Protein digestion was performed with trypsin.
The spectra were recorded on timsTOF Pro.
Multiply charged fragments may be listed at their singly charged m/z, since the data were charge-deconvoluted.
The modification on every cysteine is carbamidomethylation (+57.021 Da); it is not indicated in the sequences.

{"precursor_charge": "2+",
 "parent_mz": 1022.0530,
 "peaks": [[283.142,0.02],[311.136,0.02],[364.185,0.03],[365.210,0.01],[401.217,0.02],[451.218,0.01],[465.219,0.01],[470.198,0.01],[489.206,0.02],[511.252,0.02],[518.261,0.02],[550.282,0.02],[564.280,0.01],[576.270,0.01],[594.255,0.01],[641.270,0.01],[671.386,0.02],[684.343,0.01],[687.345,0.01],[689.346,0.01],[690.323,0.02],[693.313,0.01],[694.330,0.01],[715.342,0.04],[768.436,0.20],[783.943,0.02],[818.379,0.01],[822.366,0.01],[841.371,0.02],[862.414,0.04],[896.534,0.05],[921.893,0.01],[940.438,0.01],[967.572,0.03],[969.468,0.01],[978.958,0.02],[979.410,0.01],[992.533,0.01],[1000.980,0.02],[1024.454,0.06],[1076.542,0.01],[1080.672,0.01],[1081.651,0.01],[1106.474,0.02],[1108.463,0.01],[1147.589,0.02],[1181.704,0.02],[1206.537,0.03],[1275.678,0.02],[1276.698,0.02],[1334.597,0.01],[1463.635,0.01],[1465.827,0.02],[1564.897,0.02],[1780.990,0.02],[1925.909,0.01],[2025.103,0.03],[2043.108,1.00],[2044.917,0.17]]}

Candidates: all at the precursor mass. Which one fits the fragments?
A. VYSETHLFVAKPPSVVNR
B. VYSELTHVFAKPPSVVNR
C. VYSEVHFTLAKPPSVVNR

Candidate C, VYSEVHFTLAKPPSVVNR. Ion types: b and y; matched: 9 for A, 9 for B and 14 for C.

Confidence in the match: 0.99
Peak annotations: 671.386 y6 | 687.345 a6 | 715.342 b6 | 768.436 y7 | 862.414 b7 | 896.534 y8 | 967.572 y9 | 1076.542 b9 | 1080.672 y10 | 1147.589 b10 | 1181.704 y11 | 1275.678 b11 | 1465.827 y13 | 1564.897 y14 | 1780.990 y16 | 2043.108 parent